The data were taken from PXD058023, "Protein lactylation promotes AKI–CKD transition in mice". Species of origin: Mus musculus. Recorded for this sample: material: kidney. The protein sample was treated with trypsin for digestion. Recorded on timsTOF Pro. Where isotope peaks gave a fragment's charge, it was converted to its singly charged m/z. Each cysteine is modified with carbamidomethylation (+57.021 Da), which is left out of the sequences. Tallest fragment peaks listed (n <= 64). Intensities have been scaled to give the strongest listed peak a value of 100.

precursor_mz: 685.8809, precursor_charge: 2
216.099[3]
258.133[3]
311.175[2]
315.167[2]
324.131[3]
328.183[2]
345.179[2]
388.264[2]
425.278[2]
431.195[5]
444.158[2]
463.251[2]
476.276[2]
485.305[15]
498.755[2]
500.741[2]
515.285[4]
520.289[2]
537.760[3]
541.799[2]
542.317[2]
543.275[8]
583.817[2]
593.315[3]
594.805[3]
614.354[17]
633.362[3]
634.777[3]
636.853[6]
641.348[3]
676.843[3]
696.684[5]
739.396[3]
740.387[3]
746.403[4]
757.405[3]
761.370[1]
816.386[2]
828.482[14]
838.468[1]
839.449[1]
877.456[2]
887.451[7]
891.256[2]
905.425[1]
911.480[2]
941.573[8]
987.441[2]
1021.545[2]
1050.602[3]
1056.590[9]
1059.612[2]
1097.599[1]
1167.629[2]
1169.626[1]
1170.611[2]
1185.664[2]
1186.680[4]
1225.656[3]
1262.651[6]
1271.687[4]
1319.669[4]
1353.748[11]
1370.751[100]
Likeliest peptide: VSQDLK(hib)EPLQK
Confidence: 0.90
Calculated monoisotopic mass: 1369.7453 Da; Explained intensity: 59%; Bonds covered: 6 of 10; Organism: Mus musculus; Order not fixed by the main ion series: S2-Q3, P8-K11
Explained peaks: y(4) at 485.305, y(5) at 614.354, y(6) at 828.482, y(7) at 941.573, y(8) at 1056.590, y(10) at 1271.687, b(3) at 315.167, b(5) at 543.275, b(6) at 757.405, y(8)-NH3++ at 520.289, y(9)-NH3 at 1167.629, y(9)-H2O++ at 583.817, b(6)-H2O at 739.396, b(6)-NH3 at 740.387, a(5) at 515.285, p at 1370.751